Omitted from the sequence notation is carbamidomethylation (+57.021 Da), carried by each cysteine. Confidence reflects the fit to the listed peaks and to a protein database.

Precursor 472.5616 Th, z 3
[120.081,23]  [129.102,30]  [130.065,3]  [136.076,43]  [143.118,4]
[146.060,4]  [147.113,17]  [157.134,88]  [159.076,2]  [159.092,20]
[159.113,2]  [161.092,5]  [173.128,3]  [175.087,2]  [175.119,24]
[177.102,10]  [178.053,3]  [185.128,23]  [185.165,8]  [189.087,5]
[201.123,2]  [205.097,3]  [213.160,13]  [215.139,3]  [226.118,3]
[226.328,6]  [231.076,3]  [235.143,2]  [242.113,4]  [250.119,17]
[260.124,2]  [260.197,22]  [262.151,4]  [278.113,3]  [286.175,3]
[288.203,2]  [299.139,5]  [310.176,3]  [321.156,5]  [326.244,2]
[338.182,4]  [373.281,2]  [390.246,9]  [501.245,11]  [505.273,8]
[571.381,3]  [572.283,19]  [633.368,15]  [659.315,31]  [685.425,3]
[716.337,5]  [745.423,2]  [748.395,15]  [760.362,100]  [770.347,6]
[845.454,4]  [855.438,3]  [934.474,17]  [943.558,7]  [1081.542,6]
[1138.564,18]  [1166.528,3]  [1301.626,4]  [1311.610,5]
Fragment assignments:
175.119  y(1)
262.151  y(2)
390.246  y(3)
505.273  y(4)
633.368  y(5)
748.395  y(6)
934.474  y(7)
1081.542  y(8)
1138.564  y(9)
1301.626  y(10)
278.113  b(2)
250.119  a(2)
120.081  F immonium
136.076  Y immonium
159.092  W immonium
Call: NYGFWDKDKSR (confidence 99%)
Formula: C64H90N18O19
Calculated mass: 1414.6630 Da
Precursor error: +0.0 ppm
Matched intensity: 31%
Backbone bonds with an ion: 10 of 10
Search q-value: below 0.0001
Protein: Hyaluronan and proteoglycan link protein 1 (Hapln1, P03994)
Measured neutral mass: 1414.663 Da

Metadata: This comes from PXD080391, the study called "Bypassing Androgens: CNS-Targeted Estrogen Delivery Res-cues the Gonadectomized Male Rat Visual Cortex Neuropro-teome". This sample is of Rattus norvegicus origin. Sample conditions: strain: Brown Norway; material: visual cortex; treatment: orchiectomy. enzyme=trypsin. Spectra from Orbitrap Exploris 480.